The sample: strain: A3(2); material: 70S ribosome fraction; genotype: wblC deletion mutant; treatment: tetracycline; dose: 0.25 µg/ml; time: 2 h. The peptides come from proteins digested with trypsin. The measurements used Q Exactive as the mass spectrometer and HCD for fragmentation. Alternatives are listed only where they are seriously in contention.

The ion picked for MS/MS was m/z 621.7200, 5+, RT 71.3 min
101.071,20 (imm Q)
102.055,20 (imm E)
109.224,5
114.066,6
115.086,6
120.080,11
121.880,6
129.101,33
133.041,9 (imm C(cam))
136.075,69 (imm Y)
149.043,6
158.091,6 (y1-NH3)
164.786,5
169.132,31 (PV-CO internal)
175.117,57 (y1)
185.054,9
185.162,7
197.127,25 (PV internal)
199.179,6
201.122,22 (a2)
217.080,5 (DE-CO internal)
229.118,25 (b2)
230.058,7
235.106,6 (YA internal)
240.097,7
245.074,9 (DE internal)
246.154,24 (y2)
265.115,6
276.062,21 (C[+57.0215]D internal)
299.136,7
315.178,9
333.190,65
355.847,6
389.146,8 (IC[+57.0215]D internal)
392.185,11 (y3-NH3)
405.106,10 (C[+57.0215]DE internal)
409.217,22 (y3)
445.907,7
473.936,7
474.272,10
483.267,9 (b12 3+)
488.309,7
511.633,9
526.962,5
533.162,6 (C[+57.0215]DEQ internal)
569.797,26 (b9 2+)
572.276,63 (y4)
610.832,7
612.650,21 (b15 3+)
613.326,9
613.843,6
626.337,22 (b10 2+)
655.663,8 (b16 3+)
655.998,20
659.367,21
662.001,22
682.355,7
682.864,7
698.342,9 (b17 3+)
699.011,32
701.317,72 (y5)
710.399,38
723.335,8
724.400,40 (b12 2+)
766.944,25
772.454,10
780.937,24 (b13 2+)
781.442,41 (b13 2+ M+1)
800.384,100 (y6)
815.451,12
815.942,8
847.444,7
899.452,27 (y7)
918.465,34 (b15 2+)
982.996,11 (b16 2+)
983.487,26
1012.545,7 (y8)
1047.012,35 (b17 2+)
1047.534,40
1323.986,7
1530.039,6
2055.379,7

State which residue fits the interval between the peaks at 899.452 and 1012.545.
The interval measures 113.093 and matches leucine or isoleucine (L/I), residue mass 113.084.

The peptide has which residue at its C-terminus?
Residue: arginine (R).

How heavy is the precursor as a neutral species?
Result 3103.564 Da; calc: (m/z − 1.00728) × 5.

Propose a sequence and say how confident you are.
1) LDREPNRKEIPVIC[+57.0215]DEQLVVEYYAR (confidence 99%)

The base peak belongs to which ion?
The ion observed at m/z 800.384 is y6. It represents the last 6 residues (VEYYAR), charge 1+.

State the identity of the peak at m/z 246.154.
m/z 246.154 = y2; the last 2 residues (AR), charge 1+.

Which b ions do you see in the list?
b2, b9, b10, b12, b13, b15, b16 and b17.

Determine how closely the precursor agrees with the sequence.
With a calculated m/z of 621.7225, the error comes to -4.0 ppm.